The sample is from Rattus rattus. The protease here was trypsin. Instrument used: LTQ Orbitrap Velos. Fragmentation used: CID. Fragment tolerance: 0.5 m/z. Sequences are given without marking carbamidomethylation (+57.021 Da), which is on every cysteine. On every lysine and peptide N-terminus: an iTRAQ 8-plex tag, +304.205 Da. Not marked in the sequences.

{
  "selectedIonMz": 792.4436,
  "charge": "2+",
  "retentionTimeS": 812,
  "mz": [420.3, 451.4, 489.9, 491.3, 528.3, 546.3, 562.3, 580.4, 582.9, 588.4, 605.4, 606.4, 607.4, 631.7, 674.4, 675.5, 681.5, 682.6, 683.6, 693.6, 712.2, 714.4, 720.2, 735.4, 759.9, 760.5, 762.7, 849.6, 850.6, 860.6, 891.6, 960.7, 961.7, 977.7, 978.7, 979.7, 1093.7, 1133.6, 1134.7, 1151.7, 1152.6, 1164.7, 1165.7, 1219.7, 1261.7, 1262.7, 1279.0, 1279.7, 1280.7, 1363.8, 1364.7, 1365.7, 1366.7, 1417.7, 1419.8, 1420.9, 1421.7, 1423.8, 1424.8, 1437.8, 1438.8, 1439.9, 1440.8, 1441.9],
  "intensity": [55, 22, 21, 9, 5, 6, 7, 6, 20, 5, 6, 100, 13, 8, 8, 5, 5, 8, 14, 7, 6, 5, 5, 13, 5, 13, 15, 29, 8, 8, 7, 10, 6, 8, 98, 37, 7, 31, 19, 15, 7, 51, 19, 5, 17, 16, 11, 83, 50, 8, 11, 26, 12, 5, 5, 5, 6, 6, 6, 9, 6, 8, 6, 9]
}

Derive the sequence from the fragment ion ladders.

With m/z 792.4436 and charge 2+, the precursor has a neutral mass of 1582.873 Da.

y-ion ladder, read starting at the C-terminus, from H2O plus a proton (19.018):
y1 451.4: +432.4 = K(+304.21)
y2 580.4: +129.0 = E
y3 693.6: +113.2 = L/I
y4 849.6: +156.0 = R
y5 978.7: +129.1 = E
y6 1093.7: +115.0 = D
y7 1164.7: +71.0 = A
Step from the final y ion to the whole peptide (MH+): 419.2 = D with the terminal +304.21

b ladder as read from the N-terminus, with a proton (1.007) as the base:
b1 420.3: +419.3 = D with the terminal +304.21
b2 491.3: +71.0 = A
b3 606.4: +115.1 = D
b4 735.4: +129.0 = E
b5 891.6: +156.2 = R
b7 1133.6: +242.0 = a gap that fits E + L/I, or N + Q (order open)
What remains between the final b ion and the whole peptide (MH+, less water)? 432.3 = K(+304.21)

The spectrum matches DADERIEK, whose calculated mass is 1582.878 Da. The mass differences alone cannot distinguish L from I.

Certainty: 0.99
Peak assignments: b3 = 606.4 | y5 = 978.7 | b1 = 420.3 | y7 = 1164.7 | y5 isotope = 979.7 | b7 = 1133.6 | y4 = 849.6 | y1 = 451.4 | y5(2+) = 489.9 | y7(2+) = 582.9 | b7 isotope = 1134.7 | y7 isotope = 1165.7 | b3 isotope = 607.4 | b4 = 735.4 | y5-18 = 960.7 | b2 = 491.3 | y4 isotope = 850.6 | y2-18 = 562.3 | y3 = 693.6 | y6 = 1093.7 | b5 = 891.6 | y2 = 580.4 | b3-18 = 588.4